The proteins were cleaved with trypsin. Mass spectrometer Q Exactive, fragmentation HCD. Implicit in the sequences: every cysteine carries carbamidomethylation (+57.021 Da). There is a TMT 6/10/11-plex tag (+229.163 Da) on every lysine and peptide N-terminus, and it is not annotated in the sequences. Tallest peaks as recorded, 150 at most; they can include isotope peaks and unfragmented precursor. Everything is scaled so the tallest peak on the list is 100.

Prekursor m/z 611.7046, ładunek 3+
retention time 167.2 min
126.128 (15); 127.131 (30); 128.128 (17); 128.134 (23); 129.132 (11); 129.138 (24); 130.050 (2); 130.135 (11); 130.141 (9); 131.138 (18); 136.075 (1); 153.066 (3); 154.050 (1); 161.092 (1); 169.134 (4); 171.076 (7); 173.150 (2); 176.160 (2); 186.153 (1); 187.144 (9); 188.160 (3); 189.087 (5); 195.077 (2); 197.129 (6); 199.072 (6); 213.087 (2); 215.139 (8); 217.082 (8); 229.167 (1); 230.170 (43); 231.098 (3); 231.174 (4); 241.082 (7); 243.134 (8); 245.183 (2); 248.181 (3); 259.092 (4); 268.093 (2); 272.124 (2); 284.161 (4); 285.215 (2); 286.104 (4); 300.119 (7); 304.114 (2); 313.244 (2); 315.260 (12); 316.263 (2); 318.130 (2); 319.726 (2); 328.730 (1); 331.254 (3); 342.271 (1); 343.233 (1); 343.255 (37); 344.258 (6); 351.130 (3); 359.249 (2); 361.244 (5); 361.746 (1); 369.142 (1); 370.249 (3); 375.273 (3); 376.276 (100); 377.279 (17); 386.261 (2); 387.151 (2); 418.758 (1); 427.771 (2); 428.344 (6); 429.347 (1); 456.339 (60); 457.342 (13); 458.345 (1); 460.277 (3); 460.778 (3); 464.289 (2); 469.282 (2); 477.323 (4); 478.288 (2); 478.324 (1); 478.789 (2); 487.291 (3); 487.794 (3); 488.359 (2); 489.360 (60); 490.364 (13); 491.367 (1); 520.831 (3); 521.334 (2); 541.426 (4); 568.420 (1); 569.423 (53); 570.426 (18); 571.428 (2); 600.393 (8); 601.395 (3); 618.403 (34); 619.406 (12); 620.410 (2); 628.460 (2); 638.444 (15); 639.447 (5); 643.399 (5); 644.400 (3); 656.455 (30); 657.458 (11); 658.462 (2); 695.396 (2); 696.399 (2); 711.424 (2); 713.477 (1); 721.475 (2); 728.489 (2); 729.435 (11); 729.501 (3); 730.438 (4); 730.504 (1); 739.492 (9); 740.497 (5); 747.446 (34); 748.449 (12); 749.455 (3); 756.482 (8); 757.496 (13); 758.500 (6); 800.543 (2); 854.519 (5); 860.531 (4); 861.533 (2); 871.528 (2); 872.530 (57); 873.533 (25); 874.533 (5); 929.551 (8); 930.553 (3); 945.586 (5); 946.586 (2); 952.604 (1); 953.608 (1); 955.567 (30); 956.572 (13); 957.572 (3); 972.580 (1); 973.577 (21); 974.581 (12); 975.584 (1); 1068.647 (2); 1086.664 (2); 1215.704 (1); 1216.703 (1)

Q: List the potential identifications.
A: LILSTDTLEELK
ID confidence: 0.99

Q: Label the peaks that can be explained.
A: y1 at 376.28, b2 at 456.34, y2 at 489.36, b6 at 872.53, b3 at 569.42, intact tag at 230.17, b1 at 343.26, y3 at 618.40, y4 at 747.45, b4 at 656.46, b7-18 at 955.57, reporter ion at 127.13, b6 iso1 at 873.53, reporter ion at 129.14, reporter ion at 128.13, b7 at 973.58, reporter ion at 131.14, b3 iso1 at 570.43, reporter ion at 128.13, y1 iso1 at 377.28, reporter ion at 126.13, b4-18 at 638.44, b5 at 757.50, b2 iso1 at 457.34, y2 iso1 at 490.36, b7-18 iso1 at 956.57, y4 iso1 at 748.45, y3 iso1 at 619.41, a1 at 315.26, b7 iso1 at 974.58, reporter ion at 130.14, reporter ion at 129.13, b4 iso1 at 657.46, y4-18 at 729.44, b5-18 at 739.49, reporter ion at 130.14, internal TL-28 at 187.14, internal TD at 217.08, y3-18 at 600.39, internal TL at 215.14, internal LE at 243.13, internal TDT-18 at 300.12, internal EE-18 at 241.08, internal ST-18 at 171.08, a2 at 428.34, internal TD-18 at 199.07, b5 iso1 at 758.50, internal TL-18 at 197.13, b1 iso1 at 344.26, b6 iso2 at 874.53, b4-18 iso1 at 639.45, b5-18 iso1 at 740.50, b6-18 at 854.52, a7 at 945.59, internal ST at 189.09, y4-18 iso1 at 730.44, internal EE at 259.09, y5 at 860.53, internal STD-18 at 286.10, a3 at 541.43, intact tag iso1 at 231.17, b7-18 iso2 at 957.57, internal EE-28 at 231.10, y4 iso2 at 749.46, y3-18 iso1 at 601.40, y3 iso2 at 620.41, a4 at 628.46, a7 iso1 at 946.59, b4 iso2 at 658.46, internal STD at 304.11, y5 iso1 at 861.53, y1-17 at 359.25, b8-18 at 1068.65, y2^2 at 245.18, b3 iso2 at 571.43, internal TDT at 318.13, b8 at 1086.66, a1 iso1 at 316.26, internal ST-28 at 161.09, a2 iso1 at 429.35, b9 iso1 at 1216.70, b7 iso2 at 975.58, b9 at 1215.70, y2 iso2 at 491.37, b2 iso2 at 458.35

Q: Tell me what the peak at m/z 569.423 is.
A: That peak, m/z 569.423, is b3: the first 3 residues (LIL), charge 1+.

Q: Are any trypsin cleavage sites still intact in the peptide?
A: Zero missed sites.